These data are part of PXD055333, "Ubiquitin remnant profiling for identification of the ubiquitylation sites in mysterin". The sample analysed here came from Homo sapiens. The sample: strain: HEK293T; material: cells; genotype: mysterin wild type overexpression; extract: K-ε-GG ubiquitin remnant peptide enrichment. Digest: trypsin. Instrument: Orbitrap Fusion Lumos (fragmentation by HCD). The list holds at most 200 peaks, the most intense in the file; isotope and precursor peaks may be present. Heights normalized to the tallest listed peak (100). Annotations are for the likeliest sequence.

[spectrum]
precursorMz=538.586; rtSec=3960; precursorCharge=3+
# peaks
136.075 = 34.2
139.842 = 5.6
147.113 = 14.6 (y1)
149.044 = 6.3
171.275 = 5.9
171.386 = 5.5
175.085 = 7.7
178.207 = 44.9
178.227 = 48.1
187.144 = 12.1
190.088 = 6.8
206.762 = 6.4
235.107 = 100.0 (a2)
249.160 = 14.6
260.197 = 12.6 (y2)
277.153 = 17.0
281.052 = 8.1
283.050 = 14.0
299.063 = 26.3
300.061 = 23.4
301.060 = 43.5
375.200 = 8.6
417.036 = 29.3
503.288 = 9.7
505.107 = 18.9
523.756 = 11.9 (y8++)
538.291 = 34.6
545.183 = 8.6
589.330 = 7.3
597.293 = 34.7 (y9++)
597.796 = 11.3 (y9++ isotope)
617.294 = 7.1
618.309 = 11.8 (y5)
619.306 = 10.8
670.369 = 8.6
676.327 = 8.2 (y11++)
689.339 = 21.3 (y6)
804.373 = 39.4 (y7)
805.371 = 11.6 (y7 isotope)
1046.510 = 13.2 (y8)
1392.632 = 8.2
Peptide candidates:
- DFSAFK[GG]DADNELK - secure
Modifications: a diglycine remnant of ubiquitin on K6 | Formula: C70H104N18O26 | Monoisotopic mass: 1612.7369 Da | Matched intensity: 38% | Cleavages seen: 8 of 12 | Protein's organism: Homo sapiens | Measured neutral mass: 1612.736 Da | Order not fixed by the main ion series: D1-F2, S3-A4, D9-E11